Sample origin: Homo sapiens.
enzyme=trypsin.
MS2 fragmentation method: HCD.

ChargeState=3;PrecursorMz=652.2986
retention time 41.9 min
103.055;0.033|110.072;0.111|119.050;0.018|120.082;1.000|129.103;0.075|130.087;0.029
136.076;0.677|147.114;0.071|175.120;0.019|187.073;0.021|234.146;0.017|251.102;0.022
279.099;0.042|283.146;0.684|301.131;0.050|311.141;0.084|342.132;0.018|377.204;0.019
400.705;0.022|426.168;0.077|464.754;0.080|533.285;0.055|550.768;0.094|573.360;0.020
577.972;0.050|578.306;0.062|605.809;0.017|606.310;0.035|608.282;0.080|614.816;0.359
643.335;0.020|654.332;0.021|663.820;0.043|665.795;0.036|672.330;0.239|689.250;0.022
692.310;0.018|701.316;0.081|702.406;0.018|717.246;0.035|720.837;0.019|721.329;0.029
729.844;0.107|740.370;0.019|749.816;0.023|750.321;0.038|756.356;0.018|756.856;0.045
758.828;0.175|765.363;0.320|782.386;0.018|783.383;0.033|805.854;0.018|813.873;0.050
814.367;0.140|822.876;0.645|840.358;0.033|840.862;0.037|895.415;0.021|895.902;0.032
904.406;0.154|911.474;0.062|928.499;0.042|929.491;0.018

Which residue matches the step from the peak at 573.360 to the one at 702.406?
The gap is 129.046, which matches glutamate (E), residue mass 129.043.

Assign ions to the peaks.
147.114 [y1+ +K] | 573.360 [y4+ +NRR] | 702.406 [y5+ +E] | 928.499 [y7+ +PE] | 464.754 [y7++] | 533.285 [y8++ +H] | 614.816 [y9++ +Y] | 672.330 [y10++ +D] | 729.844 [y11++ +D] | 765.363 [y12++ +A] | 822.876 [y13++ +D] | 904.406 [y14++ +Y] | 311.141 [b2+ +FY] | 426.168 [b3+ +D] | 129.103 [y1-H2O+] | 130.087 [y1-NH3+] | 911.474 [y7-NH3+] | 605.809 [y9-H2O++] | 663.820 [y10-NH3++] | 720.837 [y11-H2O++] | 721.329 [y11-NH3++] | 756.356 [y12-H2O++] | 756.856 [y12-NH3++] | 813.873 [y13-H2O++] | 814.367 [y13-NH3++] | 895.902 [y14-NH3++] | 283.146 [a2+] | 187.073 [internal DA] | 251.102 [internal YD-CO] | 279.099 [internal YD] | 301.131 [internal YH] | 110.072 [immonium H] | 120.082 [immonium F] | 136.076 [immonium Y]

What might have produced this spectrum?
FYDADDYHPEENRRK
Confidence: 99%

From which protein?
Probable gluconokinase (IDNK, Q5T6J7), residues 32 to 46.

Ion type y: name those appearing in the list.
y1, y4, y5, y7, y8, y9, y10, y11, y12, y13 and y14.

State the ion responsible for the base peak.
The annotation at m/z 120.082 is immonium F, which stands for the immonium ion of phenylalanine.

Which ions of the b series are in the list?
b2 and b3.